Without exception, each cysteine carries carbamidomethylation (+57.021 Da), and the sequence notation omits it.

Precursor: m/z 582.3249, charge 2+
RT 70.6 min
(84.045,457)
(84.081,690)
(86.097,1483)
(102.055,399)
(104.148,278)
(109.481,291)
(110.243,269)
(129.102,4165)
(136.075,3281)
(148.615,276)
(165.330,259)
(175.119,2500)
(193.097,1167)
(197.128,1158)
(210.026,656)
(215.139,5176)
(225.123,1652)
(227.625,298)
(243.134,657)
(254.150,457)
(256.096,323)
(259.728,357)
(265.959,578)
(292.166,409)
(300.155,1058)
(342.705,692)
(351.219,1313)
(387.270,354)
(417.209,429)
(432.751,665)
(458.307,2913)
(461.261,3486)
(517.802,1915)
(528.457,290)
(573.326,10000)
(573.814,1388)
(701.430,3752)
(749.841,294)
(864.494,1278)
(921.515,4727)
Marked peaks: 175.119: y1, 387.270: y3, 458.307: y4, 701.430: y6, 351.219: y6²⁺, 864.494: y7, 432.751: y7²⁺, 921.515: y8, 461.261: y8²⁺, 517.802: y9²⁺, 243.134: b2, 300.155: b3, 342.705: y6-NH3²⁺, 225.123: b2-H2O, 102.055: a1, 215.139: a2, 573.814: parent-NH3²⁺, 292.166: int YK, 84.045: imm. E-H2O, 84.081: imm. K-NH3, 86.097: imm. L/I, 136.075: imm. Y
Peptide call: ELGYKDALVR - confident, 99%
Elemental formula: C52H86N14O16
Calculated mass: 1162.6346 Da
Error: +0.5 ppm
Explained intensity: 65%
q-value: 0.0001
Precursor neutral mass: 1162.635 Da
Order not shown by the fragments: K5-D6, L8-V9

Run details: Species in the dataset: Leishmania tarentolae and Trypanosoma cruzi cruzi. The proteins were cleaved with trypsin. Instrument: Q Exactive.